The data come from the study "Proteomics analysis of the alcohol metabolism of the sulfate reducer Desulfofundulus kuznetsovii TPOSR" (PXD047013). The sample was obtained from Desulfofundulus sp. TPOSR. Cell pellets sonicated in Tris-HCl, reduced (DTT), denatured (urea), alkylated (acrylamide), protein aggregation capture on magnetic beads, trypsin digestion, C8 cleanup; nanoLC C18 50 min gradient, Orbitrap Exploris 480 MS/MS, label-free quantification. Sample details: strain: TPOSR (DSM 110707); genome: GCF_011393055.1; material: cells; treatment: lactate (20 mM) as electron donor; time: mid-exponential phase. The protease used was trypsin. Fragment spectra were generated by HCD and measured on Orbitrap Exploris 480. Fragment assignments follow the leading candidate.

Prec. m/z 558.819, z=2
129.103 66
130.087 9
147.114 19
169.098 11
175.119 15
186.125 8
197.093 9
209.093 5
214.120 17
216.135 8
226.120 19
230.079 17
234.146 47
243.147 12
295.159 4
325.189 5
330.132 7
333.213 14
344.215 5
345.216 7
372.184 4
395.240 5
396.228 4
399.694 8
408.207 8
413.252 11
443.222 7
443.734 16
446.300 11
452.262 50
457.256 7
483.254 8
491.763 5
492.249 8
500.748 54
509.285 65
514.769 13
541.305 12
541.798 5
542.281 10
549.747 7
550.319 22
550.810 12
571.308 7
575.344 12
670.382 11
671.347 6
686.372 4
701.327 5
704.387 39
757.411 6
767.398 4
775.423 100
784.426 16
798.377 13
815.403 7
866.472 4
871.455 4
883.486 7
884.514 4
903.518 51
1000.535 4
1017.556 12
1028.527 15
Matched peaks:
147.114  y(1) +K
234.146  y(2) +S
333.213  y(3) +V
446.300  y(4) +L
575.344  y(5) +E
704.387  y(6) +E
775.423  y(7) +A
903.518  y(8) +K
452.262  y(8)^2
1017.556  y(9) +N
509.285  y(9)^2
214.120  b(2) +VN
413.252  b(4) +KA
671.347  b(6) +EE
784.426  b(7) +L
883.486  b(8) +V
129.103  y(1)-18
130.087  y(1)-17
216.135  y(2)-18
686.372  y(6)-18
757.411  y(7)-18
1000.535  y(9)-17
197.093  b(2)-17
325.189  b(3)-17
395.240  b(4)-18
396.228  b(4)-17
767.398  b(7)-17
866.472  b(8)-17
186.125  a(2)
243.147  int(NK)
330.132  int(AEE)
Peptide: VNKAEELVSK
Match probability: 99%
Share of listed intensity explained: 64% | Cleavages seen: 9 of 9 | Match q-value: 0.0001 | Source protein: Tetratricopeptide repeat-containing protein (SAMN02745219_01512, A0A1M6FQ53) | Observed mass: 1115.623 Da